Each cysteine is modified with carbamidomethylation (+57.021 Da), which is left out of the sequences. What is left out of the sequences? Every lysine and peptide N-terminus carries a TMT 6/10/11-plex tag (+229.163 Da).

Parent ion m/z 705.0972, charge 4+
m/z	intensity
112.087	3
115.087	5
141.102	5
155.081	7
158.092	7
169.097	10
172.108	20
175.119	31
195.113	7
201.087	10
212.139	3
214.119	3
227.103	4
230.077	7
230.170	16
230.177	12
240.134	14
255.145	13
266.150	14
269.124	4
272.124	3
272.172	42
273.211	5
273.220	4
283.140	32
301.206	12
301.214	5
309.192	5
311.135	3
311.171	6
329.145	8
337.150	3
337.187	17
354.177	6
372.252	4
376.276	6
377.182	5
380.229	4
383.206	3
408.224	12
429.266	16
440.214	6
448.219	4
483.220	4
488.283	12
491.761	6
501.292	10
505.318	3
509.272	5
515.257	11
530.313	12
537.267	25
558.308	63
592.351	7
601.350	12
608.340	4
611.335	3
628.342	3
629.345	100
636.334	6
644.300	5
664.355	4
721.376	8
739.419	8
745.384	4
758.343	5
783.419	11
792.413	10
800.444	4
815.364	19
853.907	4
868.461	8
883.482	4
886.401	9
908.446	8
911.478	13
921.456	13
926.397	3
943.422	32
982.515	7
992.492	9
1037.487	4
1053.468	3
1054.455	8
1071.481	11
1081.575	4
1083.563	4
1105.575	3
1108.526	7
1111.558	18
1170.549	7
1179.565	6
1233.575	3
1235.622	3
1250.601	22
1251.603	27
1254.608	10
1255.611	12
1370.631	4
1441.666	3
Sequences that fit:
1) AQEAPGQAEPPAAAEVQGAGNENEPR: 0.99
Mods: only the fixed ones | Chemical formula: C114[13C]4H186N35[15N]O44 | Calculated mass: 2816.3528 Da | Precursor error: +2.4 ppm | Share of listed intensity explained: 69% | From protein: Na(+)/H(+) exchange regulatory cofactor NHE-RF1 (NHERF1, O14745) | Protein positions: 113-138 | Species: Homo sapiens | Precursor neutral mass: 2816.360 Da
Ions assigned:
| m/z | ion |
|---|---|
| 175.119 | y1 +R |
| 272.172 | y2 +P |
| 515.257 | y4 +NE |
| 644.300 | y5 +E |
| 758.343 | y6 +N |
| 815.364 | y7 +G |
| 886.401 | y8 +A |
| 943.422 | y9 +G |
| 1071.481 | y10 +Q |
| 1170.549 | y11 +V |
| 1370.631 | y13 +AE |
| 1441.666 | y14 +A |
| 853.907 | y17^2 +PPA |
| 301.206 | b1 +A |
| 429.266 | b2 +Q |
| 558.308 | b3 +E |
| 629.345 | b4 +A |
| 783.419 | b6 +PG |
| 911.478 | b7 +Q |
| 982.515 | b8 +A |
| 1111.558 | b9 +E |
| 158.092 | y1-NH3 |
| 255.145 | y2-NH3 |
| 383.206 | y3-H2O |
| 926.397 | y9-NH3 |
| 1053.468 | y10-H2O |
| 1054.455 | y10-NH3 |
| 1037.487 | y21-H2O^2 |
| 611.335 | b4-H2O |
| 273.211 | a1 |
| 530.313 | a3 |
| 601.350 | a4 |
| 883.482 | a7 |
| 1083.563 | a9 |
| 141.102 | int. AP-CO |
| 155.081 | int. PG |
| 169.097 | int. AP |
| 195.113 | int. PP |
| 201.087 | int. EA |
| 214.119 | int. AAA |
| 227.103 | int. EP |
| 240.134 | int. PAA |
| 266.150 | int. PPA |
| 272.124 | int. AAE |
| 283.140 | int. PGQ |
| 311.135 | int. QEA-H2O |
| 311.171 | int. PAAA |
| 329.145 | int. QEA |
| 337.187 | int. PPAA |
| 354.177 | int. APGQ |
| 408.224 | int. PPAAA |
| 440.214 | int. PAAAE |
| 483.220 | int. PGQAE |
| 537.267 | int. PPAAAE |
| 112.087 | R-NH3 immonium |
| 230.170 | whole tag |

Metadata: organism=Homo sapiens. Conditions of this sample: run type: fraction series; material: cells; fraction: 1. The proteins underwent trypsin digestion. Recorded with HCD fragmentation (instrument: Q Exactive HF).